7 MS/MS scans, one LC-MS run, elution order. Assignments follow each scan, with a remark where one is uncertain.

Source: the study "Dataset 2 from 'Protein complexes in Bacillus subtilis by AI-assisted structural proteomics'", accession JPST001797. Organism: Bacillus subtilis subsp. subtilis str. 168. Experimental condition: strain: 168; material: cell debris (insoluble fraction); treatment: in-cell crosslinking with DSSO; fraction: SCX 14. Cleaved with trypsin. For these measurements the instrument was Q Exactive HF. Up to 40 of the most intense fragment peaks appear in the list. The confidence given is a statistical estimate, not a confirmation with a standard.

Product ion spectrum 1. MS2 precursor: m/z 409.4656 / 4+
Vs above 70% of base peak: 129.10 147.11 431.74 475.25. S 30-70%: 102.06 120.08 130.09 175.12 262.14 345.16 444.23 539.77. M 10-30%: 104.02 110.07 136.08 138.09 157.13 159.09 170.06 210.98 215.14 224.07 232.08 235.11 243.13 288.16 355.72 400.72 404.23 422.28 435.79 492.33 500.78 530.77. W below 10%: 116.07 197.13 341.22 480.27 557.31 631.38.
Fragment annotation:
175.12: y1
480.27: y4
431.74: y7++
288.16: y7+++
475.25: y8++
539.77: y9++
232.08: b2
345.16: b3
444.23: b4
557.31: b5
530.77: y9-H2O++
102.06: imm. E
110.07: imm. H
Ranked matches: {"C[+71.0371]GIVLESPERPAHR": "high"}

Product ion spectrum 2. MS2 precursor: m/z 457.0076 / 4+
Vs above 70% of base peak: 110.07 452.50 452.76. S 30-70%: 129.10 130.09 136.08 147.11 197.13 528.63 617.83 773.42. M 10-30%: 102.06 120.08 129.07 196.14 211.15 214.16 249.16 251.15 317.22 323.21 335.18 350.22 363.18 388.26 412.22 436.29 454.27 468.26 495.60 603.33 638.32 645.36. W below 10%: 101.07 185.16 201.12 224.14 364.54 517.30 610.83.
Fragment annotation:
147.11: y1
317.22: y3
388.26: y4
517.30: y5
645.36: y7
773.42: y9
617.83: y14++
412.22: y14+++
495.60: y16+++
528.63: y17+++
129.10: y1-H2O
130.09: y1-NH3
224.14: b2-H2O
323.21: b3-H2O
436.29: b4-H2O
468.26: b9-H2O++
610.83: b13-NH3++
101.07: a1
214.16: a2
452.50: parent-H2O++++
452.76: parent-NH3++++
129.07: internal-GA
251.15: internal-LH
350.22: internal-VLH
363.18: internal-HPGA
102.06: imm. E
110.07: imm. H
Ranked matches: {"QIVLHPGAHVGAGAEAGIK": "very high"}
Mods: none
Theoretical neutral mass: 1824.0006 Da
Intensity explained: 76%

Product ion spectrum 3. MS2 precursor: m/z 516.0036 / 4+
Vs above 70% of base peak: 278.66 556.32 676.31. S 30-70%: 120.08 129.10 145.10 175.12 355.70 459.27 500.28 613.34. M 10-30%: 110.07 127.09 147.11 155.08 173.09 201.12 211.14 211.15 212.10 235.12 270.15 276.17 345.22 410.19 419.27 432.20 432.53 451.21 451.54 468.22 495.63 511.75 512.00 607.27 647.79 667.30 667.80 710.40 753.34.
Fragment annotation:
175.12: y1
345.22: y3
459.27: y4
556.32: y5
278.66: y5++
613.34: y6
710.40: y7
355.70: y7++
173.09: b2
410.19: b8++
647.79: b12++
432.20: b12+++
676.31: b13++
451.21: b13+++
753.34: b15++
270.15: y5-NH3++
155.08: b2-H2O
667.30: b13-H2O++
667.80: b13-NH3++
145.10: a2
511.75: parent-NH3++++
212.10: internal-PN
110.07: imm. H
120.08: imm. F
432.53: b12+++ isotope
451.54: b13+++ isotope
512.00: parent-NH3++++ isotope
Ranked matches: {"TADSHLGHVFNDGPGPNGLR": "high"}
Mods: none
Theoretical neutral mass: 2059.9824 Da
Intensity explained: 78%

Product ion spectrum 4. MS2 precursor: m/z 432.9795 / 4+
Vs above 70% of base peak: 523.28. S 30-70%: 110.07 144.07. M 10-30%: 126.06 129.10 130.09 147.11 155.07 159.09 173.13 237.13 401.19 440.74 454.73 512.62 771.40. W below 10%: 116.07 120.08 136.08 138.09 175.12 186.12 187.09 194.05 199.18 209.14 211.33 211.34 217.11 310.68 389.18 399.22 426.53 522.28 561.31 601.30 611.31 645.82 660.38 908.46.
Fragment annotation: none
Ranked matches: no confident match

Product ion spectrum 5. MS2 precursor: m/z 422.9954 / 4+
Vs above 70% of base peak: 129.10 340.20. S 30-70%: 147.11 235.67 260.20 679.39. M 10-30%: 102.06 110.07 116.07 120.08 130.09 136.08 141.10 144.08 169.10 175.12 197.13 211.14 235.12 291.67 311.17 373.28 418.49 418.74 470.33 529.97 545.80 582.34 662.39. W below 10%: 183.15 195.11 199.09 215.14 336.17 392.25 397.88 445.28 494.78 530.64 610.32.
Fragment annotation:
147.11: y1
260.20: y2
373.28: y3
470.33: y4
235.67: y4++
529.97: y14+++
336.17: b3
545.80: b10++
610.32: b11++
129.10: y1-H2O
130.09: y1-NH3
418.49: parent-H2O++++
102.06: imm. E
110.07: imm. H
418.74: parent-H2O++++ isotope
Ranked matches: {"TPHAEILKEAEPLLK": "very high"}
Mods: none
Theoretical neutral mass: 1687.9509 Da
Intensity explained: 44%

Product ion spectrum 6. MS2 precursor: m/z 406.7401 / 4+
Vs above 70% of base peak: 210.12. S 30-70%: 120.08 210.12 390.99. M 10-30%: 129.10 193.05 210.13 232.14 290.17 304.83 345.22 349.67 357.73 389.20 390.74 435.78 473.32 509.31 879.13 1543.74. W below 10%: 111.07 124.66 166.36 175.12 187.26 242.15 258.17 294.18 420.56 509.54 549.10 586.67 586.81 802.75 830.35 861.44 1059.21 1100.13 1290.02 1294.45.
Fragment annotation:
175.12: y1
232.14: y2
345.22: y3
473.32: y4
357.73: y6++
435.78: y8++
509.31: y9++
390.74: parent-CH4SO++++
120.08: imm. F
390.99: parent-CH4SO++++ isotope
Ranked matches: {"M[Oxidation]FKALFGVLQKIGR": "very high"}
Mods: oxidation on M1
Theoretical neutral mass: 1622.9331 Da
Intensity explained: 35%

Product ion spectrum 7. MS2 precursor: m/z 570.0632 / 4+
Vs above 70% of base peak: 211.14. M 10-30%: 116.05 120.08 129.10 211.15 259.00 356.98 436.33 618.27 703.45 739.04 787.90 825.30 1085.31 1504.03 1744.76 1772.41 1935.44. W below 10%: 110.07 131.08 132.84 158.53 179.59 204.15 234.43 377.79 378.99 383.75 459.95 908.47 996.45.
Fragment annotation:
703.45: y6
179.59: b3++
618.27: b10++
787.90: b13++
129.10: y1-H2O
110.07: imm. H
120.08: imm. F
Ranked matches: {"DKNEFFTHTDIIILAFKPK": "low"}